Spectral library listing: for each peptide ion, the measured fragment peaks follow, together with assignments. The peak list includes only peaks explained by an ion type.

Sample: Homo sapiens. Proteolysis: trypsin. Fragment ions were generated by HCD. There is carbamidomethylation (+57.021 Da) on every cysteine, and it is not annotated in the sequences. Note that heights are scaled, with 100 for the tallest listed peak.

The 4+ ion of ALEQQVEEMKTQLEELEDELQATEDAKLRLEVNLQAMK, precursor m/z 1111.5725
129.102: 18 = y1-18, 157.133: 36 = a2, 185.128: 39 = b2, 242.149: 25 = int(QL),
258.109: 14 = int(EQ), 314.171: 30 = b3, 442.230: 23 = b4, 570.289: 45 = b5,
669.357: 53 = b6, 757.448: 23 = y13^2+, 757.951: 29 = y13^2+ iso1, 798.400: 22 = b7,
814.964: 13 = y14^2+, 829.412: 20 = b14^2+, 886.466: 15 = y23^3+, 893.932: 50 = b15^2+,
894.433: 64 = b15^2+ iso1, 927.442: 19 = b8, 930.007: 49 = y16^2+, 950.469: 19 = b16^2+,
965.525: 100 = y17^2+, 1014.987: 15 = b17^2+, 1021.044: 21 = y18-17^2+, 1029.557: 92 = y18^2+,
1058.480: 23 = b9, 1065.529: 22 = y36^4+, 1065.783: 23 = y36^4+ iso1, 1066.031: 36 = y36^4+ iso2,
1072.503: 26 = b18^2+, 1086.099: 57 = y19^2+, 1107.315: 38 = prec-17^4+, 1107.559: 66 = prec-17^4+ iso1,
1107.812: 58 = prec-17^4+ iso2, 1137.025: 33 = b19^2+, 1150.622: 23 = y20^2+, 1193.559: 16 = b20^2+,
1208.128: 67 = y21^2+, 1258.959: 15 = y32^3+, 1259.297: 54 = y32^3+ iso1, 1264.146: 14 = y22-17^2+,
1272.651: 62 = y22^2+, 1291.989: 21 = y33^3+, 1329.194: 25 = y23^2+, 1458.230: 14 = y25^2+
Confidence: 0.99

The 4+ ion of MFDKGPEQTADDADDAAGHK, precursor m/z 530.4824
147.113: 17 = y1, 251.122: 100 = a2, 266.125: 12 = int(AGH), 302.099: 30 = int(ADD),
341.194: 14 = y3, 412.227: 60 = y4, 450.194: 14 = y9^2+, 483.264: 41 = y5,
507.709: 15 = y10^2+, 598.294: 63 = y6, 614.272: 16 = y18^3+, 713.318: 53 = y7,
784.363: 33 = y8, 805.354: 13 = b7, 899.381: 19 = y9, 996.403: 14 = y10-18,
1014.412: 56 = y10, 1085.452: 13 = y11
Confidence: 0.99

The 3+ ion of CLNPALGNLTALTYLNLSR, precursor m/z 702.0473
172.072: 8 = int(GN), 175.119: 20 = y1, 185.128: 8 = int(AL), 212.103: 7 = int(NP),
215.139: 22 = int(LT), 228.134: 10 = int(LN), 246.127: 58 = a2, 262.151: 13 = y2,
274.122: 41 = b2, 283.140: 8 = int(NPA), 285.156: 10 = int(LGN), 375.235: 7 = y3,
388.164: 41 = b3, 453.244: 12 = int(PALGN), 489.278: 43 = y4, 556.255: 24 = b5,
566.331: 9 = int(PALGNL), 602.362: 62 = y5, 669.339: 28 = b6, 726.361: 11 = b7,
765.425: 90 = y6, 823.377: 11 = b8-17, 840.400: 23 = b8, 850.471: 10 = y16-17^2+,
866.473: 100 = y7, 979.555: 65 = y8, 1050.592: 57 = y9, 1151.639: 46 = y10
Confidence: 0.99